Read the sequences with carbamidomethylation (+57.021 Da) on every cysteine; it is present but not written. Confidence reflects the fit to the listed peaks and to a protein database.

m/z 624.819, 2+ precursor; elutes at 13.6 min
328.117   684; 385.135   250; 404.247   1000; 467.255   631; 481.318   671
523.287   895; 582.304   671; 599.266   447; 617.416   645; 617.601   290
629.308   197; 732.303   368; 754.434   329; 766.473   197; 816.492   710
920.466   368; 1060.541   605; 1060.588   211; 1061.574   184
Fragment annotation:
- y3+ +EKK, 404.247
- y7+, 816.492
- y9+ +ED, 1060.541
- b7+, 732.303
Assignment: STEDAEVLEKK 90%
Modified residues: none; Formula: C52H89N13O22; Explained intensity: 29%; Cleavages seen: 4 of 10; Source protein: Transcriptional regulator, AbrB family (BruAb1_0580, Q57EH5); Organism: Brucella abortus; Measured neutral mass: 1247.623 Da; Residues the ladder does not order: S1-T2, E3-D4, A5-V7, E9-K11

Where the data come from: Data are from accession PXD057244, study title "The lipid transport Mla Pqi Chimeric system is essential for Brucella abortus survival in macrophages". Sampled organism(s): Brucella abortus. Experimental condition: material: cell lysate; extract: Strep-tag affinity pull-down of MpcA (MagStrep XT beads). Digestion was done with trypsin. Data acquired on timsTOF Pro.